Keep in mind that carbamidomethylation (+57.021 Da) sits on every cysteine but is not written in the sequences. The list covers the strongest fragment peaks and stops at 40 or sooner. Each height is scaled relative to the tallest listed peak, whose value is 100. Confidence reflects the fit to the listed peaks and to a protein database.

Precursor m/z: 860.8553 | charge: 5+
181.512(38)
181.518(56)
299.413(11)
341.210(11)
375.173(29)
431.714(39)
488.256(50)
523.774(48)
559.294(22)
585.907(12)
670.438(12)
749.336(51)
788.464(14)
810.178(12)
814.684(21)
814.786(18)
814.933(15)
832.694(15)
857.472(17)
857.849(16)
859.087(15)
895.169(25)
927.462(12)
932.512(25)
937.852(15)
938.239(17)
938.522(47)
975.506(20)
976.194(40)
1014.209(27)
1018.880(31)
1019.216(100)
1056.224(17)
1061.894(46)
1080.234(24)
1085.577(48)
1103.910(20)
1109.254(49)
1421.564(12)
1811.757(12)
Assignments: {"y7": 788.464, "y21+++": 814.786, "y22+++": 857.472, "y23+++": 895.169, "y24+++": 937.852, "y25+++": 976.194, "y26+++": 1018.880, "y27+++": 1061.894, "y28+++": 1085.577, "y29+++": 1109.254, "b6": 749.336, "b6++": 375.173, "b7++": 431.714, "b8": 975.506, "b8++": 488.256, "b9++": 523.774, "b10++": 559.294, "y26+++ M+1": 1019.216}
Peptide matches:
1. HWEPAQLLAAEQDQLQQLEAVLRPLRFDTDVSNLLSR	high
Mods: none | Theoretical neutral mass: 4299.2400 Da | From protein: Nephrocystin 3-like N-terminal domain-containing protein (CHLRE_05g236250v5, A0A2K3DSS7) | Residues: 474-510 | Taxon: Chlamydomonas reinhardtii | Order taken from the database: H1-Q6, Q17-D30, V31-R37

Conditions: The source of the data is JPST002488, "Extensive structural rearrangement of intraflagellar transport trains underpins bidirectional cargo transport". Species sampled: Chlamydomonas reinhardtii. Conditions of this sample: strain: CC-4422 (dhc1b-3, mt+); genotype: dhc1b-3 temperature-sensitive dynein-2 heavy chain mutant; material: cilia; treatment: 34 °C for 10 hours, in situ DSSO cross-linking; medium: Tris-acetate-phosphate (TAP); extract: DSSO cross-linked peptides, size exclusion chromatography fraction; fraction: SEC B2. Enzyme: trypsin. Note that the instrument was Orbitrap Eclipse.